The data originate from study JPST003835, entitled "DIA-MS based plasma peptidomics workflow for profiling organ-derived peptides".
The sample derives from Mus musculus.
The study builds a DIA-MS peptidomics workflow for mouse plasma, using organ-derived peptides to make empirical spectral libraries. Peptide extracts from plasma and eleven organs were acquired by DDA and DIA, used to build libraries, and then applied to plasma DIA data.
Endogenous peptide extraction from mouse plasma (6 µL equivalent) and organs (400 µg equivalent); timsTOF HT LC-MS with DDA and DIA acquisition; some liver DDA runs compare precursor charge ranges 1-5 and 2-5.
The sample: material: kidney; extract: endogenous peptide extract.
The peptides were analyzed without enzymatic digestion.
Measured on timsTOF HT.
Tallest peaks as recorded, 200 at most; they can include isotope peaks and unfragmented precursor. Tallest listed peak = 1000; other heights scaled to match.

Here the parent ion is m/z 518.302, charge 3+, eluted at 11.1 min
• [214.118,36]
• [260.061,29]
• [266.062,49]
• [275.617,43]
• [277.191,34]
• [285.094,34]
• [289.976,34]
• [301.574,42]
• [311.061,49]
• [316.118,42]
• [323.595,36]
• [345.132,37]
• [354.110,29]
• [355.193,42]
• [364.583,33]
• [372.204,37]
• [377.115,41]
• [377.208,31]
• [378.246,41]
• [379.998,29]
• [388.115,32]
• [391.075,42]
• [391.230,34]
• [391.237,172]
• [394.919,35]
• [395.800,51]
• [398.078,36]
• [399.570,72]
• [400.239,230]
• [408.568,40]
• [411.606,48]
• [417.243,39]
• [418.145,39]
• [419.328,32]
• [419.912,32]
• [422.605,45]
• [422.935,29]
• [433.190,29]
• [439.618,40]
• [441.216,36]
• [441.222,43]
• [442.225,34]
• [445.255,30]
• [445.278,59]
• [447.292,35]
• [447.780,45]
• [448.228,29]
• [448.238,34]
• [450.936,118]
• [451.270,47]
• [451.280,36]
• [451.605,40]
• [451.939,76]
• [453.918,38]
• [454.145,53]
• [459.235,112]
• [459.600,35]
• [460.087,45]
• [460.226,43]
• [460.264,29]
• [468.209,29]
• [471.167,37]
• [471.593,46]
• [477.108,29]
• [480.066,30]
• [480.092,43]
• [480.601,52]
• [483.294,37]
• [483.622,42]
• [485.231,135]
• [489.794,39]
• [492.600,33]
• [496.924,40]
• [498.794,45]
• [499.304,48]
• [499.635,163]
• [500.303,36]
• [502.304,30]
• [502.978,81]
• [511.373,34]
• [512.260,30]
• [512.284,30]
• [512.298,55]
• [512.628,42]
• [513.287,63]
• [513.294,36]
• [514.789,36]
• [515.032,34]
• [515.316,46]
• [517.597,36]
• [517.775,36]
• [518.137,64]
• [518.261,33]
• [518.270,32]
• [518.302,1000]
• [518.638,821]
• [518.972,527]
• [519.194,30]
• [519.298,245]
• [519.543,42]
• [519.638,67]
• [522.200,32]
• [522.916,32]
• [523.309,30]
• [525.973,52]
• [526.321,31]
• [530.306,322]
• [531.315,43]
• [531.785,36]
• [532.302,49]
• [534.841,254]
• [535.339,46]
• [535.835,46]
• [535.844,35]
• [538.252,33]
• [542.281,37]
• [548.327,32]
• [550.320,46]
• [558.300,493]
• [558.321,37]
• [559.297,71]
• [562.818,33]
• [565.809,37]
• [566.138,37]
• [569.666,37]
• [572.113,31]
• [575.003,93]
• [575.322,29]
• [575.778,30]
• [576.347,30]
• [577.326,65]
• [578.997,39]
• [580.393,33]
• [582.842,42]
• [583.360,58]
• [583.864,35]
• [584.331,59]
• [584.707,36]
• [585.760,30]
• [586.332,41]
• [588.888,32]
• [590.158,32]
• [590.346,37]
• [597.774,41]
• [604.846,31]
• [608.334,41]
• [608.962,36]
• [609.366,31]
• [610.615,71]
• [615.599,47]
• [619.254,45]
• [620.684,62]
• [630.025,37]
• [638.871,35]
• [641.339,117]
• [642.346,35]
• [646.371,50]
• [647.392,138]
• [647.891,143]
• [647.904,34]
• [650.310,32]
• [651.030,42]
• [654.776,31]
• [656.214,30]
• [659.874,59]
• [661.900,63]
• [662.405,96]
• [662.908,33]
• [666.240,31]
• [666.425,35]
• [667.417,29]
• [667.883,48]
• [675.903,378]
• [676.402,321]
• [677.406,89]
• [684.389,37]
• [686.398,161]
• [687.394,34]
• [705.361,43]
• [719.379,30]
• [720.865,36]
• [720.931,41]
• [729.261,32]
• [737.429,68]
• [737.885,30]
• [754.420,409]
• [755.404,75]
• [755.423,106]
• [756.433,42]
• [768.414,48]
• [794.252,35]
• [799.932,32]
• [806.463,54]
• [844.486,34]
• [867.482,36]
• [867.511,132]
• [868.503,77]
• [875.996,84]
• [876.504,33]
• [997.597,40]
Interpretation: RQSSVKLLRPQGPS
P(correct): 0.99
Molecular formula: C66H117N23O20; Calculated monoisotopic mass: 1551.8845 Da; Matched intensity: 48%; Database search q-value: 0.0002; Protein: Intermembrane lipid transfer protein VPS13C (Vps13c, Q8BX70); Residues: 3735-3748; Taxon: Mus musculus; Neutral mass: 1551.884 Da; Residues the ladder does not order: R1-S3, P13-S14
Ions assigned: y5 at 485.23; y6 at 641.34; y7 at 754.42; y8 at 867.51; b3 at 372.20; b4 at 459.24; b5 at 558.30; b6 at 686.40; b7++ at 400.24; b9++ at 534.84; b10++ at 583.36; b11++ at 647.39; b12++ at 675.90; y5-NH3 at 468.21; y9-NH3++ at 489.79; y11-NH3++ at 582.84; b4-H2O at 441.22; b7-H2O++ at 391.24; b8-H2O++ at 447.78; b9-NH3++ at 526.32; b11-NH3++ at 638.87; a5 at 530.31; parent-H2O+++ at 512.30; parent+++ at 518.30; KLLR internal at 511.37; parent-H2O+++ 13C at 512.63; parent+++ 13C at 518.64; parent+++ 13C2 at 518.97; b9++ 13C at 535.34; b9++ 13C2 at 535.84; b9++ 13C2 at 535.84; b10++ 13C at 583.86; y6 13C at 642.35; b11++ 13C at 647.89; b12++ 13C at 676.40; y7 13C at 755.42; y7 13C2 at 756.43